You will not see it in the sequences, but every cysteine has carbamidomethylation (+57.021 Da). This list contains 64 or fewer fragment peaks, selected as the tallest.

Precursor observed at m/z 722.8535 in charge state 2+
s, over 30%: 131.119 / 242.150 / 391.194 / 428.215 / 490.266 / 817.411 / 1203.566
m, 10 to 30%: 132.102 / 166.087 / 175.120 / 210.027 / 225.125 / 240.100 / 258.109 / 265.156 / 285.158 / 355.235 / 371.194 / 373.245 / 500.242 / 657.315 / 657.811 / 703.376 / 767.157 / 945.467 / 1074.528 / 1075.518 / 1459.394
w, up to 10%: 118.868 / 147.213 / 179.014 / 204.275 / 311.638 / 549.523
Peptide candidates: {"IQEEQNNVVSER": 0.99}
PTMs: none | Mass error: -2.0 ppm | Intensity explained: 62% | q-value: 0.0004 | Organism: Marchantia polymorpha | Neutral mass: 1443.692 Da
Matched peaks:
y1: 175.120
b2-NH3: 225.125
internal QE-H2O: 240.100
b2: 242.150
internal QE: 258.109
b3: 371.194
y3: 391.194
y4: 490.266
b4: 500.242
y11-H2O²⁺: 657.315
y11-NH3²⁺: 657.811
y6: 703.376
y7: 817.411
y8: 945.467
y9: 1074.528
y10: 1203.566

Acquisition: The sample material stems from Marchantia polymorpha. Streptavidin or Myc-Trap pulldown, on-bead trypsin digestion, stage-tip desalting; nanoLC C18 (EASY-nLC) coupled to Q Exactive (Plus), DDA Top10/Top15 HCD. The peptides result from digestion with trypsin. The mass spectrometer used was Q Exactive, with HCD as the fragmentation method.